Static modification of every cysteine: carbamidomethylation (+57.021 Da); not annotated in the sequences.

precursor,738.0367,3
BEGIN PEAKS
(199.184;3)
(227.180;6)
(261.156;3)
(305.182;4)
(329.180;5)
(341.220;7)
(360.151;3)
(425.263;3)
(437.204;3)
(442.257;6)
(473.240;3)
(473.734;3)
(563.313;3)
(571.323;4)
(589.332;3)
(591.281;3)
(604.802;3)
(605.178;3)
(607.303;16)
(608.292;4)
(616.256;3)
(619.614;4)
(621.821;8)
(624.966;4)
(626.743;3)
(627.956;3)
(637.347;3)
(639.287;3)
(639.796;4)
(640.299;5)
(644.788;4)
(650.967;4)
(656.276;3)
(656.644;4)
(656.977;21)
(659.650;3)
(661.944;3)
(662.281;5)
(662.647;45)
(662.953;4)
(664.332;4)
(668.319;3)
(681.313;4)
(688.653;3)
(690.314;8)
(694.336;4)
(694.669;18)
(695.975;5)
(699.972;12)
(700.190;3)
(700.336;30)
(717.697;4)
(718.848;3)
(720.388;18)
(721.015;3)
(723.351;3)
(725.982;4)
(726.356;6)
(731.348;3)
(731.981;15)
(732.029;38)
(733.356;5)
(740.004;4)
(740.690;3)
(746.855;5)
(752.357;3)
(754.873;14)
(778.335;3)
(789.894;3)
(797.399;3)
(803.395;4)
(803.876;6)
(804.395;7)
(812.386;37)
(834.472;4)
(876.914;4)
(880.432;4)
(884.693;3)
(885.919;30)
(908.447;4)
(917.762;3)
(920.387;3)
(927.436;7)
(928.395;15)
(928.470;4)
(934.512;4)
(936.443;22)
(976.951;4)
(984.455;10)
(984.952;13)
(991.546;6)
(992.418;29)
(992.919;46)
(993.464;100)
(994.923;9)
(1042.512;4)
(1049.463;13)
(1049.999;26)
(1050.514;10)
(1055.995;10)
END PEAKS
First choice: ILNTFN(+0.98)HENHGTLITSNSAK 98%
Calculated monoisotopic mass: 2211.0920 Da
Intensity explained: 55%
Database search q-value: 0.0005
Order taken from the database: H7-E8, N9-H10, T15-N17, S18-K20
Fragment assignments: 993.464 y18²⁺, 662.647 y18³⁺, 732.029 prec-H2O³⁺, 812.386 y15²⁺, 885.919 y16²⁺, 700.336 y19³⁺, 1049.999 y19²⁺, 936.443 y17²⁺, 720.388 y7, 607.303 y6, 754.873 y14²⁺, 984.952 y18-NH3²⁺, 984.455 y18-H2O²⁺, 621.821 y12²⁺, 690.314 b12²⁺, 927.436 y17-H2O²⁺, 341.220 b3, 803.876 y15-NH3²⁺, 991.546 y10, 442.257 b4, 746.855 b13²⁺, 329.180 LNT internal, 640.299 b11²⁺ isotope, 876.914 y16-H2O²⁺, 639.796 b11²⁺, 681.313 b12-H2O²⁺, 305.182 y3, 571.323 b5-H2O, 803.395 b14²⁺, 934.512 y9, 589.332 b5, 199.184 a2, 360.151 SNSA internal

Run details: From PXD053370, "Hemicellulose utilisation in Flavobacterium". Sample source (organism): Flavobacterium sp. F52. Sample conditions: strain: DSM2064 (UW101); material: whole cells; medium: minimal A medium with xyloglucan. Proteolysis was carried out with trypsin. Acquisition was done on Orbitrap Fusion.